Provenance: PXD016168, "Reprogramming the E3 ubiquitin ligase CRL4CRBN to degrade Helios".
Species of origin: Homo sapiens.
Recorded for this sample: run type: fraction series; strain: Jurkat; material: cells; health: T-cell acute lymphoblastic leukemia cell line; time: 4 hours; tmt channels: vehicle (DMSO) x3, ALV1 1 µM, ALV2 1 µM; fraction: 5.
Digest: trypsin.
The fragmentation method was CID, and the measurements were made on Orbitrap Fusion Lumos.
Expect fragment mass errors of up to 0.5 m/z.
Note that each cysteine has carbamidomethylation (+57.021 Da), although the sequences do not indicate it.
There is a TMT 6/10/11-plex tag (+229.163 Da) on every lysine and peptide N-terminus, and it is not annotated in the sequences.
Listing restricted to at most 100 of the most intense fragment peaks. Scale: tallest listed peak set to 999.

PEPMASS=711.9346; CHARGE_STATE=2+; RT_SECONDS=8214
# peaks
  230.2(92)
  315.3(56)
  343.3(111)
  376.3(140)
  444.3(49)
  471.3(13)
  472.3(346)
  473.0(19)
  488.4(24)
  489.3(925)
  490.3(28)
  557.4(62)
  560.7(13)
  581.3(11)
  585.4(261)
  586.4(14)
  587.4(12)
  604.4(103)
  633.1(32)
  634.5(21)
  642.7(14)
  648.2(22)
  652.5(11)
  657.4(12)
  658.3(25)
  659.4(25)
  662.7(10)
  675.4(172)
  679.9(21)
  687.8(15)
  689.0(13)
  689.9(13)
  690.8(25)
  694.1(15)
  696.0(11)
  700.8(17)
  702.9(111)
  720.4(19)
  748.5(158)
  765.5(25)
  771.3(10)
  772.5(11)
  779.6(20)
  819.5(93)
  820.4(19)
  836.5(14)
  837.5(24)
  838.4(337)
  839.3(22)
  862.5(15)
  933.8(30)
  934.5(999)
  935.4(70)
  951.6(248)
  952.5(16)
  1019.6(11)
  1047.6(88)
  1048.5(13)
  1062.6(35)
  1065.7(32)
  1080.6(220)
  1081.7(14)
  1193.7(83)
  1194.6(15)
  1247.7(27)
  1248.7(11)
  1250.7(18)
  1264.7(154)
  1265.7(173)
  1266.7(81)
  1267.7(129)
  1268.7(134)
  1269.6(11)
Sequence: LEIYADLK
Confidence: near certain
Other possibilities: none
Formula: C61[13C]8H113N11[15N]2O18
Mass error: +0.8 ppm
Bonds covered: 7 of 7
Source protein: Protein strawberry notch homolog 1 (SBNO1, A3KN83)
Location: 1244-1251
Species: Homo sapiens
Annotated peaks: 315.3 a1, 343.3 b1, 376.3 y1, 444.3 a2, 472.3 b2, 489.3 y2, 490.3 y2 13C, 557.4 a3, 585.4 b3, 604.4 y3, 658.3 y4-NH3, 675.4 y4, 702.9 precursor-H2O²⁺, 748.5 b4, 819.5 b5, 838.4 y5, 839.3 y5 13C, 934.5 b6, 935.4 b6 13C, 951.6 y6, 952.5 y6 13C, 1047.6 b7, 1048.5 b7 13C, 1062.6 y7-H2O, 1080.6 y7, 1081.7 y7 13C